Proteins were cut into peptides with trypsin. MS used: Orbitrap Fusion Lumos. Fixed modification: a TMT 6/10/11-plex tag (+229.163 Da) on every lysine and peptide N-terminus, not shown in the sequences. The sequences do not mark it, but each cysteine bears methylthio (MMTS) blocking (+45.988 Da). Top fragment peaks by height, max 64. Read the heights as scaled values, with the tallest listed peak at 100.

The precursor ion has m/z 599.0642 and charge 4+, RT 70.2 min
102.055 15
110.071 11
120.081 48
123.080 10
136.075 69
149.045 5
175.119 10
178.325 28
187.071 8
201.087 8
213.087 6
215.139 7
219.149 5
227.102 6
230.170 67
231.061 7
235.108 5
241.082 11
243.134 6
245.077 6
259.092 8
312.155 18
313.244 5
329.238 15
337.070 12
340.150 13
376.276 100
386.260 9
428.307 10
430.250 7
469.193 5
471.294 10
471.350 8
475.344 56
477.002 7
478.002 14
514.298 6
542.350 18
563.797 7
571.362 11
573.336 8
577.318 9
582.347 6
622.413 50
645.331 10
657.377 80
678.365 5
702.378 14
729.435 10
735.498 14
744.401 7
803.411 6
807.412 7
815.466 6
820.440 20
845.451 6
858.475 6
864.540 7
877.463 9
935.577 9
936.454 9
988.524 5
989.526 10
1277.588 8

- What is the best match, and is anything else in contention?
  VVNDYGEDSSYAELFVK
ID confidence: 99%

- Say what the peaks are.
  immonium E at 102.055 | immonium F at 120.081 | immonium Y at 136.075 | internal-GE at 187.071 | internal-AE at 201.087 | internal-EL-CO at 215.139 | intact tag at 230.170 | internal-YA at 235.108 | internal-EL at 243.134 | internal-ED at 245.077 | b1 at 329.238 | y1 at 376.276 | b2 at 428.307 | y2 at 475.344 | b3 at 542.350 | y3 at 622.413 | b4 at 657.377 | y4 at 735.498 | b5-NH3 at 803.411 | b5 at 820.440 | y5 at 864.540 | b6 at 877.463 | y6 at 935.577 | b10-H2O at 1277.588